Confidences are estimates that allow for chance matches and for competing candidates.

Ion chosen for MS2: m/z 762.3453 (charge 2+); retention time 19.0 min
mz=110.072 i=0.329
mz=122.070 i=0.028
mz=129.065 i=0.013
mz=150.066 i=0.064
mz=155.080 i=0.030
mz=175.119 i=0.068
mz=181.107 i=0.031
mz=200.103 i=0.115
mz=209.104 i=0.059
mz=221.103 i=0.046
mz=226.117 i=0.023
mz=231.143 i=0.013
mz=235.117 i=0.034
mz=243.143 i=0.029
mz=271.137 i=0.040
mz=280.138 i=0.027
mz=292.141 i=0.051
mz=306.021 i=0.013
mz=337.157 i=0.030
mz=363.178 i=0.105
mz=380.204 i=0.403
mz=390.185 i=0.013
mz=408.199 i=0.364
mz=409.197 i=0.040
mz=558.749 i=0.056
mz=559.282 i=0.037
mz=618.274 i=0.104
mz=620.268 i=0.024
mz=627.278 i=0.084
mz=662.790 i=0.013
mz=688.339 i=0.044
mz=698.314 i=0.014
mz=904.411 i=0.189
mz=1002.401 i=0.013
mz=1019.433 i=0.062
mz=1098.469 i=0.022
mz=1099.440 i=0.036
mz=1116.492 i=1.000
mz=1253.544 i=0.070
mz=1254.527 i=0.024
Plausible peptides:
1) GAAAHPDSEEQQQR: 99%
Modified residues: none
Formula: C60H94N22O25
Mass error: +0.0 ppm
Share of listed intensity explained: 85%
Cleavages seen: 8 of 13
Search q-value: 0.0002
From protein: Talin-1 (TLN1, Q9Y490)
Taxon: Homo sapiens
Neutral mass: 1522.676 Da
Order taken from the database: G1-A2, S8-E9, E10-Q13
Peak annotations:
mz=110.072 i=0.329 annotation=Imm-H
mz=122.070 i=0.028 annotation=unknown
mz=129.065 i=0.013 annotation=b2
mz=150.066 i=0.064 annotation=unknown
mz=155.080 i=0.030 annotation=unknown
mz=175.119 i=0.068 annotation=y1
mz=181.107 i=0.031 annotation=AH-CO internal
mz=200.103 i=0.115 annotation=b3
mz=209.104 i=0.059 annotation=AH internal
mz=221.103 i=0.046 annotation=unknown
mz=226.117 i=0.023 annotation=unknown
mz=231.143 i=0.013 annotation=unknown
mz=235.117 i=0.034 annotation=HP internal
mz=243.143 i=0.029 annotation=a4
mz=271.137 i=0.040 annotation=b4
mz=280.138 i=0.027 annotation=AAH internal
mz=292.141 i=0.051 annotation=unknown
mz=306.021 i=0.013 annotation=unknown
mz=337.157 i=0.030 annotation=unknown
mz=363.178 i=0.105 annotation=unknown
mz=380.204 i=0.403 annotation=a5
mz=390.185 i=0.013 annotation=b5-H2O
mz=408.199 i=0.364 annotation=b5
mz=409.197 i=0.040 annotation=unknown
mz=558.749 i=0.056 annotation=y9 2+
mz=559.282 i=0.037 annotation=unknown
mz=618.274 i=0.104 annotation=y10-H2O 2+
mz=620.268 i=0.024 annotation=unknown
mz=627.278 i=0.084 annotation=y10 2+
mz=662.790 i=0.013 annotation=y11 2+
mz=688.339 i=0.044 annotation=y5
mz=698.314 i=0.014 annotation=y12 2+
mz=904.411 i=0.189 annotation=y7
mz=1002.401 i=0.013 annotation=y8-NH3
mz=1019.433 i=0.062 annotation=y8
mz=1098.469 i=0.022 annotation=y9-H2O
mz=1099.440 i=0.036 annotation=unknown
mz=1116.492 i=1.000 annotation=y9
mz=1253.544 i=0.070 annotation=y10
mz=1254.527 i=0.024 annotation=unknown

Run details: Species sampled: Homo sapiens. Sample details: run type: fraction series; material: kidney cortex biopsy, pooled; fraction: gel slice 06. The protein sample was treated with trypsin for digestion. Instrument: Q Exactive HF.